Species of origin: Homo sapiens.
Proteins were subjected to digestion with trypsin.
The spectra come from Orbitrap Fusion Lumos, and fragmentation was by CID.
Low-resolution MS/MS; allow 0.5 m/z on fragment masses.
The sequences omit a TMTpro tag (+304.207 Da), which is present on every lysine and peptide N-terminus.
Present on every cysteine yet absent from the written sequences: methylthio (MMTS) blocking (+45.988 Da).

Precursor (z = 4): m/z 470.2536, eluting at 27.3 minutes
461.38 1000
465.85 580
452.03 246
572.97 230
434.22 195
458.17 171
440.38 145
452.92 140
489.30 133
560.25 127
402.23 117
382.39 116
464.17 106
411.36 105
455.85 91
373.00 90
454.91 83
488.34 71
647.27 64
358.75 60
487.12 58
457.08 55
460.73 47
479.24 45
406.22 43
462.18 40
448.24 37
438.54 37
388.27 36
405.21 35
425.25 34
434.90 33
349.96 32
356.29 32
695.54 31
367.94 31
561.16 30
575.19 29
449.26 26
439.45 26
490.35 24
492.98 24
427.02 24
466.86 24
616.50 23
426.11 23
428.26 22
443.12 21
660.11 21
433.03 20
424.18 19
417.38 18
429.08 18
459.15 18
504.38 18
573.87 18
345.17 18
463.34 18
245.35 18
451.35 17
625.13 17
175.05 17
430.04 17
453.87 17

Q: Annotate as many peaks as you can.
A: 402.23 = y4, 489.30 = y5, 560.25 = y6, 647.27 = y7, 572.97 = b7^2+, 382.39 = b7^3+, 411.36 = b8^3+, 464.17 = b10^3+, 440.38 = b9^3+ or a1, 465.85 = precursor-18^4+, 490.35 = y5 isotope, 561.16 = y6 isotope

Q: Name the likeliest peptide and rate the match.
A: YSRPQAHSSASGGIR (99%)